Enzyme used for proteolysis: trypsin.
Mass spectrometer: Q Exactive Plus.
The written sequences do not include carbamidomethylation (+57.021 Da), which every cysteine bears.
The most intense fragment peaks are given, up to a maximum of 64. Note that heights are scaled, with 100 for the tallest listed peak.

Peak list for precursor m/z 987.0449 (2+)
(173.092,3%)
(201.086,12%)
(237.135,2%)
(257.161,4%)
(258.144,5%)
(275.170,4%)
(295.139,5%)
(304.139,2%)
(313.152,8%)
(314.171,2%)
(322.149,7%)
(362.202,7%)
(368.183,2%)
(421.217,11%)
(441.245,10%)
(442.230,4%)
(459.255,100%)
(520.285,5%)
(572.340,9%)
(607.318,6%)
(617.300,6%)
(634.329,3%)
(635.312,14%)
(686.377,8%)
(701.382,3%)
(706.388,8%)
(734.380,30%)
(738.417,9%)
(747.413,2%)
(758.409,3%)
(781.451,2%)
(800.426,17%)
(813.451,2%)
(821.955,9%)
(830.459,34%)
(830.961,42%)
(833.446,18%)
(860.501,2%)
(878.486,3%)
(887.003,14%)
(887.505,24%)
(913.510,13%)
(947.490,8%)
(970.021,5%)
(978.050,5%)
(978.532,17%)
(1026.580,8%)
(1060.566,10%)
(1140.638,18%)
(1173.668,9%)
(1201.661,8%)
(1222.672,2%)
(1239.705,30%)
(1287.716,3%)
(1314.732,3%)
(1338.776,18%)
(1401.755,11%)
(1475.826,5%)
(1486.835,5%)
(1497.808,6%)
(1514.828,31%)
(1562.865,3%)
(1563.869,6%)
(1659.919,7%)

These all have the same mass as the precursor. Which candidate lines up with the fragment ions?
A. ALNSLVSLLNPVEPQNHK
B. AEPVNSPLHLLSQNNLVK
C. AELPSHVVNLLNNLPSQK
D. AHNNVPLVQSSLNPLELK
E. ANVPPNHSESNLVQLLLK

Candidate C, AELPSHVVNLLNNLPSQK.

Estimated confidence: 99%
Peaks accounted for: y2 275.170, y3 362.202, y4 459.255, y5 572.340, y6 686.377, y7 800.426, y8 913.510, y9 1026.580, y10 1140.638, y11 1239.705, y12 1338.776, y13 1475.826, y13^2 738.417, y14 1562.865, y15 1659.919, y15^2 830.459, y16^2 887.003, b2 201.086, b3 314.171, b6 635.312, b7 734.380, b8 833.446, b9 947.490, b10 1060.566, b11 1173.668, b12 1287.716, b13 1401.755, b13^2 701.382, b14 1514.828, y2-18 257.161, y2-17 258.144, y4-18 441.245, y4-17 442.230, y11-17 1222.672, y15-17^2 821.955, y16-17^2 878.486, b6-18 617.300, b14-17 1497.808, a2 173.092, a6 607.318, a7 706.388, a14 1486.835, precursor-18^2 978.050, precursor-17^2 978.532, int(HV) 237.135, int(PSQ-18) 295.139, int(PSH-18) 304.139, int(PSQ) 313.152, int(PSH) 322.149, int(PSHV) 421.217, int(PSHVV) 520.285, int(PSHVVN) 634.329, y15^2 isotope 830.961, y16^2 isotope 887.505